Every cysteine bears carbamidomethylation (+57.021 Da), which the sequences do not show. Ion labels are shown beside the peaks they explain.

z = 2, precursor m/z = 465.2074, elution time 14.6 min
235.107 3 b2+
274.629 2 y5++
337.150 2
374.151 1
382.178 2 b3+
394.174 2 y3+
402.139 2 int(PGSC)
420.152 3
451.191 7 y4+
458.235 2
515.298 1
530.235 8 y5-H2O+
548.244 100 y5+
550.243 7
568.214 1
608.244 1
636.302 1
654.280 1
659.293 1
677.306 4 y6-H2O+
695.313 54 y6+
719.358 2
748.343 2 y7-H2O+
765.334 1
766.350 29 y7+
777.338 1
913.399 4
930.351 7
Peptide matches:
- YAFPGSCK	0.99
PTMs: only the fixed ones; Molecular formula: C42H60N10O12S; Cleavages seen: 5 of 7; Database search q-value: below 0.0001; Source protein: tyrosinase (PDIGIT_LOCUS11558, A0A9W4ULZ7); Position in protein: 594-601; Organism: Periconia digitata; Precursor neutral mass: 928.400 Da; Order not shown by the fragments: S6-K8

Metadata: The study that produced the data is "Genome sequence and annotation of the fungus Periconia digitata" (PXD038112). The sample is from Periconia digitata. Experimental condition: strain: Y3 (CNCM I-4278); material: mycelium. Peptides were generated by digestion with trypsin. Measured on timsTOF Pro.